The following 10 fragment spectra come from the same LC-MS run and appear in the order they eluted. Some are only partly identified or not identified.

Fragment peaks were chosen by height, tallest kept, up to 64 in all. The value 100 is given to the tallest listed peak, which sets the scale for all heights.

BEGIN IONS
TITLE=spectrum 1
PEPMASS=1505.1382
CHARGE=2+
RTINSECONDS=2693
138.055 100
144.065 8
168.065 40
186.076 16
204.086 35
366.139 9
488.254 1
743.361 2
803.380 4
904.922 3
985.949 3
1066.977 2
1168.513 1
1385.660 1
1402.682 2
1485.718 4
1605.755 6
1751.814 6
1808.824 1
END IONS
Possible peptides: no reliable match

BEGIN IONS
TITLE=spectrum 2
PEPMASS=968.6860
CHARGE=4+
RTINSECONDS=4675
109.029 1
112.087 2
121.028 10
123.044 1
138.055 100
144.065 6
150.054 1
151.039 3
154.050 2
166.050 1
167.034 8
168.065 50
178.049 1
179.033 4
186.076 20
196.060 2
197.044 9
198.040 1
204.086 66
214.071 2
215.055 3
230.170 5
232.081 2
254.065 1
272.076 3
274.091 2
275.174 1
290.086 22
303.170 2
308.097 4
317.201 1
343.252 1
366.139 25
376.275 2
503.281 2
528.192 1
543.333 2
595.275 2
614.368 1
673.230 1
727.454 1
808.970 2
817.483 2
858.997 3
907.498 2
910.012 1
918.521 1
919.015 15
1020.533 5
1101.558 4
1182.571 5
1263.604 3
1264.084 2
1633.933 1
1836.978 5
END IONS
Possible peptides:
- [+229.1629]-LAEALTTSQN[+2236.7623]K[+229.1629] selected as M+1 (90%)
PTMs: a TMT 6/10/11-plex tag on the N-terminus, an N-glycan of composition HexNAc4Hex5NeuGc2 on N10 and a TMT 6/10/11-plex tag on K11
Formula: C149[13C]8H262N22[15N]2O86
Taxon: Bos taurus
Residues whose order the peaks leave open: A2-E3, T6-N10
Identified fragments: ox HexNAc fragment (138.055), ox HexNAc fragment (144.065), ox HexNAc-2H2O (168.065), ox HexNAc-H2O (186.076), ox HexNAc (204.086), whole tag (230.170), ox NeuGc-H2O (290.086), ox NeuGc (308.097), b1 (343.252), ox HexHexNAc (366.139), y1 (376.275), ox Hex2HexNAc (528.192), b3 (543.333), b4 (614.368), b5 (727.454), Y0^2 (817.483), y6 (907.498), Y1^2 (919.015), Y0 (1633.933)

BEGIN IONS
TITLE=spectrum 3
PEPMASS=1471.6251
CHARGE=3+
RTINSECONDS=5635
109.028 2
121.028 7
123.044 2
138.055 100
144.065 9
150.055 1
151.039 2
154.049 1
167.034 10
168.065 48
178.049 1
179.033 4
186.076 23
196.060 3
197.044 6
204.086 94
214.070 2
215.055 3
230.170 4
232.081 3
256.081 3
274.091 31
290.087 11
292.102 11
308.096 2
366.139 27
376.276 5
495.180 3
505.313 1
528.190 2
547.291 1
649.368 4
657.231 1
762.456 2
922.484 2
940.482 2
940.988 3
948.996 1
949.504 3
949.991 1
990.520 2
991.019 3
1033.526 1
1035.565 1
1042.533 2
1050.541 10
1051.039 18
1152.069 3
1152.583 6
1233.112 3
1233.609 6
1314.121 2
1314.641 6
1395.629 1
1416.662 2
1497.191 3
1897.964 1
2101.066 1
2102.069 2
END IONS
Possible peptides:
- [+229.1629]-NSSLC[+57.0215]ALC[+57.0215]IGSEK[+229.1629] carrying about 2515 Da of N-glycan of unsettled composition, taking the precursor as the M+1 isotope peak (90%)
Identified fragments: ox HexNAc fragment (138.055), ox HexNAc fragment (144.065), ox HexNAc-2H2O (168.065), ox HexNAc-H2O (186.076), ox HexNAc (204.086), whole tag (230.170), ox HexHexNAc (366.139), y1 (376.276), y2 (505.313), ox Hex2HexNAc (528.190), y4 (649.368), y5 (762.456), y6 (922.484), Y0^2 (948.996), Y0^2 iso1 (949.504), y7 (1035.565), Y1^2 (1050.541), Y1^2 iso1 (1051.039), Y2^2 (1152.069), Y3^2 (1233.112), Y3^2 iso1 (1233.609), Y4^2 (1314.121)

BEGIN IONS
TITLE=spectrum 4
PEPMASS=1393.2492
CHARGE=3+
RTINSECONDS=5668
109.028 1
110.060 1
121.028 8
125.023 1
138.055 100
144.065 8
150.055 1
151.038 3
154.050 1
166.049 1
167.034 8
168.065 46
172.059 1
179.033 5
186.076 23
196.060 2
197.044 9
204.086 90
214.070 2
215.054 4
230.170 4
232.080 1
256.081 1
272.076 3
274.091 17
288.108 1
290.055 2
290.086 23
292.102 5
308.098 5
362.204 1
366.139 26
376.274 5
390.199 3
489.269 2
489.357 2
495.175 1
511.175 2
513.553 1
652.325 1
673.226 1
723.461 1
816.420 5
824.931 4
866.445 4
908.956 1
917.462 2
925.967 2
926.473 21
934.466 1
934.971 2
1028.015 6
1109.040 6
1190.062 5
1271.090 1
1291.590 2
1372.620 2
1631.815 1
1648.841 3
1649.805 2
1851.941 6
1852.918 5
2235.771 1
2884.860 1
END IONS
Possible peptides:
- [+229.1629]-C[+57.0215]VYN[+2527.8577]C[+57.0215]SFIK[+229.1629] selected as M+1 (90%)
PTMs: a TMT 6/10/11-plex tag on the N-terminus, carbamidomethylation on C1, an N-glycan of composition HexNAc4Hex5NeuAc1NeuGc2 on N4, carbamidomethylation on C5 and a TMT 6/10/11-plex tag on K9
Formula: C163[13C]8H272N22[15N]2O90S2
Residues whose order the peaks leave open: N4-C5, S6-F7
Identified fragments: ox HexNAc fragment (138.055), ox HexNAc fragment (144.065), ox HexNAc-2H2O (168.065), ox HexNAc-H2O (186.076), ox HexNAc (204.086), whole tag (230.170), ox NeuAc-H2O (274.091), ox NeuGc-H2O (290.086), ox NeuAc (292.102), ox NeuGc (308.098), a1 (362.204), ox HexHexNAc (366.139), y1 (376.274), b1 (390.199), b2 (489.269), y2 (489.357), b3 (652.325), y4 (723.461), Y0^2 (824.931), Y1^2 (926.473), Y2^2 (1028.015), Y3^2 (1109.040), Y4^2 (1190.062), Y5^2 (1271.090), Y0 (1648.841), Y1 (1851.941)

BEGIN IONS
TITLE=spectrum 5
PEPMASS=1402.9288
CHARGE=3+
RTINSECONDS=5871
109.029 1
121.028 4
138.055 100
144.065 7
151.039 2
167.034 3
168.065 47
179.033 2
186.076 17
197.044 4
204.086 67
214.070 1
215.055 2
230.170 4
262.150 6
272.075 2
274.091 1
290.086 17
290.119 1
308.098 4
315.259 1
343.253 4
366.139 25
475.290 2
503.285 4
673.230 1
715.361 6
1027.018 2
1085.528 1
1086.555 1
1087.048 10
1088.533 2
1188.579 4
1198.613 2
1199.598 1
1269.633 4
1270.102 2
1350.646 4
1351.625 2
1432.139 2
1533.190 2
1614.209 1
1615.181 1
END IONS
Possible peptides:
- [+229.1629]-LC[+57.0215]PDC[+57.0215]PLLAPLN[+2236.7623]DSR (90%)
PTMs: a TMT 6/10/11-plex tag on the N-terminus, carbamidomethylation on C2, carbamidomethylation on C5 and an N-glycan of composition HexNAc4Hex5NeuGc2 on N12
Formula: C165[13C]4H277N28[15N]O89S2
Taxon: Bos taurus
Residues whose order the peaks leave open: P3-D4, C5-L7, A9-D13, S14-R15
Identified fragments: ox HexNAc fragment (138.055), ox HexNAc fragment (144.065), ox HexNAc-2H2O (168.065), ox HexNAc-H2O (186.076), ox HexNAc (204.086), whole tag (230.170), y2 (262.150), ox NeuGc-H2O (290.086), ox NeuGc (308.098), a1 (315.259), b1 (343.253), ox HexHexNAc (366.139), a2 (475.290), b2 (503.285), b4 (715.361), b7 (1085.528), Y1^2 (1087.048), Y2^2 (1188.579), b8 (1198.613)

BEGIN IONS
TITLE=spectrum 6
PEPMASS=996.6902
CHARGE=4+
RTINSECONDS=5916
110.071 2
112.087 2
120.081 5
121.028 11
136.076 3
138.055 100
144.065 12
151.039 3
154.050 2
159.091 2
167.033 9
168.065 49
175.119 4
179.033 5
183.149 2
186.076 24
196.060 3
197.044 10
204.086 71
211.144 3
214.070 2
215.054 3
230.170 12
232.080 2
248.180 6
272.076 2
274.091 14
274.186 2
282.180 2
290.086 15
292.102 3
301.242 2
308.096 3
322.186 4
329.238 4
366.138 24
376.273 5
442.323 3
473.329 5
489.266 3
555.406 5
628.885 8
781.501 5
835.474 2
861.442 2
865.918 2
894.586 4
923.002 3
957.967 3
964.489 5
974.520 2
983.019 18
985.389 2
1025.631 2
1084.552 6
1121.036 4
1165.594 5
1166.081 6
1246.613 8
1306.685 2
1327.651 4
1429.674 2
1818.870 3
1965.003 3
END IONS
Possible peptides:
- [+229.1629]-VC[+57.0215]PFAGILEN[+2220.7674]GTVR selected as M+1 (90%)
PTMs: a TMT 6/10/11-plex tag on the N-terminus, carbamidomethylation on C2 and an N-glycan of composition HexNAc4Hex5NeuAc1NeuGc1 on N10
Formula: C159[13C]4H265N26[15N]O84S
Taxon: Bos taurus
Residues whose order the peaks leave open: P3-G6, L8-T12
Identified fragments: immonium R-NH3 (112.087), immonium F (120.081), ox HexNAc fragment (138.055), ox HexNAc fragment (144.065), ox HexNAc-2H2O (168.065), y1 (175.119), ox HexNAc-H2O (186.076), ox HexNAc (204.086), whole tag (230.170), ox NeuAc-H2O (274.091), y2 (274.186), ox NeuGc-H2O (290.086), ox NeuAc (292.102), a1 (301.242), ox NeuGc (308.096), b1 (329.238), ox HexHexNAc (366.138), b2 (489.266), b6 (861.442), b7 (974.520), Y1^2 (983.019), Y2^2 (1084.552), Y3^2 (1165.594), Y4^2 (1246.613), Y5^2 (1327.651), Y1 (1965.003)

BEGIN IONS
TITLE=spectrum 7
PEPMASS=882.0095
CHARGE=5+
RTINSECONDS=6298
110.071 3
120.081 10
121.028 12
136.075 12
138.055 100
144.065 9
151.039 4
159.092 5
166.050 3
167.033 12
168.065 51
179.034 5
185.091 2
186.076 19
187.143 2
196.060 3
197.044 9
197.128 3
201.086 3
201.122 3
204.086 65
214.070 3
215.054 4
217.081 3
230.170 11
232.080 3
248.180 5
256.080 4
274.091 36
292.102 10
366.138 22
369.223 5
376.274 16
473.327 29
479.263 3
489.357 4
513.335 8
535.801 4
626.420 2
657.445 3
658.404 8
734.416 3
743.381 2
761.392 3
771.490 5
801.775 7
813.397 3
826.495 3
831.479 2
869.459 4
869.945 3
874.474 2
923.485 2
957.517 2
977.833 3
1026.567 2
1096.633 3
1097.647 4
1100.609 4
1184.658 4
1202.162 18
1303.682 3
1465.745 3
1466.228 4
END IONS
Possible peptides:
- [+229.1629]-GLGFN[+2204.7724]LTELAEAEIHK[+229.1629] selected as M+1 (90%)
PTMs: a TMT 6/10/11-plex tag on the N-terminus, an N-glycan of composition HexNAc4Hex5NeuAc2 on N5 and a TMT 6/10/11-plex tag on K16
Formula: C178[13C]8H300N28[15N]2O90
Taxon: Bos taurus
Residues whose order the peaks leave open: L2-L6, T7-L9, A10-E11, A12-E13
Identified fragments: immonium H (110.071), immonium F (120.081), ox HexNAc fragment (138.055), ox HexNAc fragment (144.065), ox HexNAc-2H2O (168.065), ox HexNAc-H2O (186.076), internal AE (201.086), ox HexNAc (204.086), whole tag (230.170), ox NeuAc-H2O (274.091), ox NeuAc (292.102), ox HexHexNAc (366.138), y4-H2O^2 (369.223), y1 (376.274), y2 (513.335), y3 (626.420), Y1^3 (801.775), y5 (826.495), b6 (831.479), Y2^3 (869.459), Y3^3 (923.485), y15^2 (957.517), y7 (1026.567), Y0^2 (1100.609), Y1^2 (1202.162), Y2^2 (1303.682), Y4^2 (1465.745)

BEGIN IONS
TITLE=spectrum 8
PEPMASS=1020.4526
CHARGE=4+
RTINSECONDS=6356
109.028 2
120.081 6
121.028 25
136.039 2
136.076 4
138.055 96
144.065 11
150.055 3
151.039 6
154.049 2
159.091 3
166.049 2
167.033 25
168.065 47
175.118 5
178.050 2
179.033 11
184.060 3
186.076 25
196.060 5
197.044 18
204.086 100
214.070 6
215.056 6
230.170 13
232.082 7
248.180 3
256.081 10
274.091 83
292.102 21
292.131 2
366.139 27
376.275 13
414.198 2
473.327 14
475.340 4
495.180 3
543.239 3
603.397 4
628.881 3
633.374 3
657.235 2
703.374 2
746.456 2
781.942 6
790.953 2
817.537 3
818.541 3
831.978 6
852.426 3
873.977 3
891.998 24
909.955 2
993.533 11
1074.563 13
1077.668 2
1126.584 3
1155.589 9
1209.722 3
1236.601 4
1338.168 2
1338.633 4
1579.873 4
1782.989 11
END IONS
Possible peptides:
- [+229.1629]-FNLTEIQEK[+229.1629] with an N-glycan of about 2499 Da, composition not settled (90%)
Identified fragments: immonium F (120.081), ox HexNAc fragment (138.055), ox HexNAc fragment (144.065), ox HexNAc-2H2O (168.065), ox HexNAc-H2O (186.076), ox HexNAc (204.086), whole tag (230.170), ox HexHexNAc (366.139), y1 (376.275), y3 (633.374), y4 (746.456), Y1^2 (891.998), Y2^2 (993.533), Y3^2 (1074.563), Y4^2 (1155.589), Y5^2 (1236.601), Y1 (1782.989)

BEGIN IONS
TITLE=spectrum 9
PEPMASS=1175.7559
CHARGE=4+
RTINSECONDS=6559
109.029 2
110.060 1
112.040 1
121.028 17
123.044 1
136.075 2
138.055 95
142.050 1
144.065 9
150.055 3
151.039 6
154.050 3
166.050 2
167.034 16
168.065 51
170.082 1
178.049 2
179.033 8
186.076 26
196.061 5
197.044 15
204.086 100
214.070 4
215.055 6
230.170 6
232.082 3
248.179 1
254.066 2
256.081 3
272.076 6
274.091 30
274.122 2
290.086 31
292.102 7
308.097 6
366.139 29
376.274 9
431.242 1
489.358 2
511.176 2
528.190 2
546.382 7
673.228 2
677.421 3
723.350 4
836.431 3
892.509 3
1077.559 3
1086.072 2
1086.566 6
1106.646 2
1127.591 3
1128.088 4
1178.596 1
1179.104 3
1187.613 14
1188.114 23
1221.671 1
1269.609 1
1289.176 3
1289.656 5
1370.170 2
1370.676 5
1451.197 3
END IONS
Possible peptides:
- [+229.1629]-SNYELN[+2527.8577]DTLSQMGIK[+229.1629] selected as M+1 (90%)
PTMs: a TMT 6/10/11-plex tag on the N-terminus, an N-glycan of composition HexNAc4Hex5NeuAc1NeuGc2 on N6 and a TMT 6/10/11-plex tag on K15
Formula: C183[13C]8H310N28[15N]2O102S
Residues whose order the peaks leave open: S1-N2, Y3-E4, T8-L9, S10-Q11
Identified fragments: immonium Y (136.075), ox HexNAc fragment (138.055), ox HexNAc fragment (144.065), ox HexNAc-2H2O (168.065), ox HexNAc-H2O (186.076), ox HexNAc (204.086), whole tag (230.170), ox NeuAc-H2O (274.091), ox NeuGc-H2O (290.086), ox NeuAc (292.102), ox NeuGc (308.097), ox HexHexNAc (366.139), y1 (376.274), b2 (431.242), y2 (489.358), ox Hex2HexNAc (528.190), y3 (546.382), y4 (677.421), b4 (723.350), b5 (836.431), y6 (892.509), Y0^2 (1086.072), Y0^2 iso1 (1086.566), y8 (1106.646), Y1^2 (1187.613), Y1^2 iso1 (1188.114), y9 (1221.671), Y3^2 (1370.170), Y3^2 iso1 (1370.676), Y4^2 (1451.197)

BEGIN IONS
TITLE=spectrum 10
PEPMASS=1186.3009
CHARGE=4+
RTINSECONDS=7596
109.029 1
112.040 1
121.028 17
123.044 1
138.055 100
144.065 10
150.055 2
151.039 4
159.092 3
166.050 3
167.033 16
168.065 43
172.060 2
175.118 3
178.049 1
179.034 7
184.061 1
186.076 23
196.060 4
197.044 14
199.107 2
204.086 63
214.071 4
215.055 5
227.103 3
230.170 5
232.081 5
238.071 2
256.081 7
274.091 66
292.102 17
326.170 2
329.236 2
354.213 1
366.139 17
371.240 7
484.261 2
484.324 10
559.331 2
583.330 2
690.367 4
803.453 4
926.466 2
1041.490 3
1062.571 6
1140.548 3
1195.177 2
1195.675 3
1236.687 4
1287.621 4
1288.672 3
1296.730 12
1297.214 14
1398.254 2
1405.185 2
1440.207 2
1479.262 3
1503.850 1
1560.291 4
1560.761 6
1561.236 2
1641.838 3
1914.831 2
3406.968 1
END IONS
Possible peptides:
- [+229.1629]-VTNETLTLTFTVLQDIPVR with an N-glycan of about 2353 Da, composition not settled (90%)
Identified fragments: ox HexNAc fragment (138.055), ox HexNAc fragment (144.065), ox HexNAc-2H2O (168.065), y1 (175.118), ox HexNAc-H2O (186.076), ox HexNAc (204.086), whole tag (230.170), internal DIP (326.170), b1 (329.236), y3-NH3 (354.213), ox HexHexNAc (366.139), y3 (371.240), y4 (484.324), Y0^2 (1195.177), Y0^2 iso1 (1195.675), Y1^2 (1296.730), Y2^2 (1398.254), Y3^2 (1479.262), Y4^2 (1560.291)

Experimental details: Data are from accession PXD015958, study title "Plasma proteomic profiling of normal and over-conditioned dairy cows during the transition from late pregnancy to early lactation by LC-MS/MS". Sampled organism(s): Bos taurus. enzyme=trypsin. Data were collected on Q Exactive Plus.